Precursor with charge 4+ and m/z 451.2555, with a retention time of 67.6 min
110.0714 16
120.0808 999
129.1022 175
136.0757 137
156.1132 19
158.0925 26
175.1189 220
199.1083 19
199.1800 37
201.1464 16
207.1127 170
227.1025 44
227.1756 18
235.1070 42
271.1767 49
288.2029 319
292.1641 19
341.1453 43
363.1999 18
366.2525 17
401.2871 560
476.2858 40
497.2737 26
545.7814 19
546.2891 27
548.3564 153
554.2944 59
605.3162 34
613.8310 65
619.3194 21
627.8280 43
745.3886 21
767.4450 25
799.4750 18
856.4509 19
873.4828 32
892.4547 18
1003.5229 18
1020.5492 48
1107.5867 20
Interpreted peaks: 120.0808: imm. F; 401.2871: y3; 288.2029: y2; 175.1189: y1; 207.1127: a2; 548.3564: y4; 136.0757: imm. Y; 554.2944: b9++; 271.1767: y2-NH3; 227.1025: int. PE; 341.1453: int. PEN; 627.8280: b10++; 235.1070: b2; 476.2858: b4; 199.1800: int. LL-CO; 497.2737: b8++; 158.0925: y1-NH3; 767.4450: b6; 619.3194: b10-NH3++; 1107.5867: b9; 545.7814: b9-NH3++; 292.1641: int. YK; 199.1083: int. PE-CO; 227.1756: int. LL; 363.1999: b3; 201.1464: y3++
Candidate: AYKIKYPENFFLLR
Confidence: 0.99
Competing matches: nothing close
Calculated mass: 1800.9927 Da
Intensity explained: 86%
Bond coverage: 10 of 13
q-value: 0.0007
Residues whose order the peaks leave open: A1-Y2, K5-Y6, P7-E8

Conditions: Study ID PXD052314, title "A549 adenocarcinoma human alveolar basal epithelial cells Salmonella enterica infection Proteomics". Organisms in this study: Escherichia coli and Homo sapiens. The sample: strain: A549; material: cells. No protease was added before measurement. These are HCD spectra acquired on Orbitrap Exploris 480.